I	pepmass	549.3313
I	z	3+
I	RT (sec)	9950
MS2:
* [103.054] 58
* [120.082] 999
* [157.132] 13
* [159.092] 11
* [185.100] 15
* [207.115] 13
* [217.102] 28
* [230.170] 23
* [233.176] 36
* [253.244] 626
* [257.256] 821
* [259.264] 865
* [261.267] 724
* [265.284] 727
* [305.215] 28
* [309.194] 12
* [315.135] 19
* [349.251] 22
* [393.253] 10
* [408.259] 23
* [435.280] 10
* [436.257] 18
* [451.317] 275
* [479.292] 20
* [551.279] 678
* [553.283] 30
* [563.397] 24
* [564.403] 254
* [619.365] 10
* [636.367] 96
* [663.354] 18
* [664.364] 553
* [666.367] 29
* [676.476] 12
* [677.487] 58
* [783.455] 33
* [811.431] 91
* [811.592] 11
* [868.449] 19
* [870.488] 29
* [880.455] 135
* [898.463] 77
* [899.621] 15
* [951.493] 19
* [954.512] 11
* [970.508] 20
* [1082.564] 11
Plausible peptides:
1. (+304.21)-MDLFSALIK(+304.21) - 99%
PTMs: a TMTpro tag on the N-terminus and a TMTpro tag on K9 | Chemical formula: C64[13C]14H130N12[15N]4O19S | Calculated monoisotopic mass: 1644.9770 Da | Mass error: -3.0 ppm | Intensity explained: 43% | Cleavages seen: 8 of 8 | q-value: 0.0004
Ions assigned: 120.082: Imm-F | 305.215: cleaved tag | 408.259: a1 | 436.257: b1 | 451.317: y1 | 551.279: b2 | 564.403: y2 | 636.367: a3 | 664.364: b3 | 677.487: y3 | 811.431: b4 | 880.455: b5-H2O | 898.463: b5 | 951.493: b6-H2O

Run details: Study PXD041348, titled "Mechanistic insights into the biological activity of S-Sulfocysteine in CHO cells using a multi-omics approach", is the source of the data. Sample organism: Cricetulus griseus. Recorded for this sample: run type: fraction series; strain: CHO-K1 GS; material: cells; extract: tryptic peptides, high pH reversed-phase fraction; fraction: fraction 4. For digestion, trypsin was used. Spectrometer: timsTOF Pro.